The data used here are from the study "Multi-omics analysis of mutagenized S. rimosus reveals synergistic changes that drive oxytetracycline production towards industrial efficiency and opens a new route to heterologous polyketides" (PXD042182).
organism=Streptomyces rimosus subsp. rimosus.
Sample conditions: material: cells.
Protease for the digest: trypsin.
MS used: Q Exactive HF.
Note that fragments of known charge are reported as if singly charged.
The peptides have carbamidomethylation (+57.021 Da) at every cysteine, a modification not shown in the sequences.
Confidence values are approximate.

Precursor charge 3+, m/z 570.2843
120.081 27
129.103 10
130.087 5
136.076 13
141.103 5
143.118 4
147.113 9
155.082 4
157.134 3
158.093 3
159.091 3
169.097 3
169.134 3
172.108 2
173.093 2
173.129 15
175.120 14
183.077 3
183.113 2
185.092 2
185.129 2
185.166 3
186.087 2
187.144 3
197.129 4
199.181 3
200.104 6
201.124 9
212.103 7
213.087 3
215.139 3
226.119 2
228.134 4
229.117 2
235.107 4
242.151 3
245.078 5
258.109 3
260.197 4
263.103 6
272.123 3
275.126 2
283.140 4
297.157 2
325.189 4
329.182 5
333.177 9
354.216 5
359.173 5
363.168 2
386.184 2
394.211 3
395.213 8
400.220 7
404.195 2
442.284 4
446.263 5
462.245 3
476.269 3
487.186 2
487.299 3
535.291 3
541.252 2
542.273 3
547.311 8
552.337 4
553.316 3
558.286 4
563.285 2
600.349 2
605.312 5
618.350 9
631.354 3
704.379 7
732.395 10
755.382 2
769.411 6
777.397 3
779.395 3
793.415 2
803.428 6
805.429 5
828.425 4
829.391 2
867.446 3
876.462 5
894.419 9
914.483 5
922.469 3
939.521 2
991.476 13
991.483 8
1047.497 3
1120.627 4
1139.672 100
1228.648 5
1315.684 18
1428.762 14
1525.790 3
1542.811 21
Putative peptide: TVQAYVDEANATLGEK (99%)
PTMs: none
Calculated mass: 1707.8315 Da
Precursor error: -0.3 ppm
Share of listed intensity explained: 21%
Cleavages seen: 12 of 15
Protein match: Elongation factor Ts (tsf, A0ABY3YYW5)
Position in protein: 123-138
Taxon: Streptomyces rimosus
Neutral mass: 1707.831 Da
Stretches of unproven order: T1-V2, D7-E8, G14-E15
Identified fragments: a2 at 173.129 | Y immonium at 136.076 | y7 at 732.395 | y1-H2O at 129.103 | y3 at 333.177 | b2 at 201.124 | y1 at 147.113 | y6 at 618.350 | y5 at 547.311 | b4 at 400.220 | y8 at 803.428 | y1-NH3 at 130.087 | y4 at 446.263 | b3 at 329.182 | y10 at 1047.497 | a5 at 535.291 | b5 at 563.285 | b2-H2O at 183.113